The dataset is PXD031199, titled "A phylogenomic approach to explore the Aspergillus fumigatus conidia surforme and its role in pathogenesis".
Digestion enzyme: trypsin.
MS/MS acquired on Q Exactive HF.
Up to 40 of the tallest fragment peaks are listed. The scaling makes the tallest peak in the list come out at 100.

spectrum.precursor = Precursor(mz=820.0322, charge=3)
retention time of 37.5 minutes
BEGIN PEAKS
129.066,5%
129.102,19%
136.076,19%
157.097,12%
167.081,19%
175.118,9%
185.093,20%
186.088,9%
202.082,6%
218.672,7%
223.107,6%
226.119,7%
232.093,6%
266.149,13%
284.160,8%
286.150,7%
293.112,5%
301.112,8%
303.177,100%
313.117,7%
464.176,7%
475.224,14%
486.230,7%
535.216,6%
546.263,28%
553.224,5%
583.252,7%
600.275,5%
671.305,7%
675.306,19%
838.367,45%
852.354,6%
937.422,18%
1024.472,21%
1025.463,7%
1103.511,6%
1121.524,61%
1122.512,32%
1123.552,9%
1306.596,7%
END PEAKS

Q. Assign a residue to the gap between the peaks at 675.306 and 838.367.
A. gap=163.061; residue=tyrosine (Y); residue mass=163.063

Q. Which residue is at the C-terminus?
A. Residue: arginine (R).

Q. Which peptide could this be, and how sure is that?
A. SGSSYAGGGQSNVGQPSVYEAGDQR
Conf.: 0.99

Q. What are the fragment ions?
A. y2 at 303.177, y10 at 1121.524, y7 at 838.367, y5 at 546.263, y9 at 1024.472, int. PS at 185.093, y6 at 675.306, int. VG-CO at 129.102, imm. Y at 136.076, int. PS-H2O at 167.081, y8 at 937.422, y4 at 475.224, int. PSV-H2O at 266.149, int. VG at 157.097, int. GQ at 186.088, y1 at 175.118, int. PSV at 284.160, b4-H2O at 301.112, y12 at 1306.596, b5-H2O at 464.176, y2-NH3 at 286.150, int. QP at 226.119, b3 at 232.093, int. SN at 202.082, b6-H2O at 535.216, b10 at 852.354, y10-H2O at 1103.511, int. AG at 129.066, b6 at 553.224, int. YE at 293.112

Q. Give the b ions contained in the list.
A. b3, b6 and b10.

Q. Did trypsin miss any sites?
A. There are none.

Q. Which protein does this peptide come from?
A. Uncharacterized protein (ALT_7123, A0AAN4TDF6, Aspergillus lentulus), residues 8 to 32 (not unique: other genes encoding it, 2).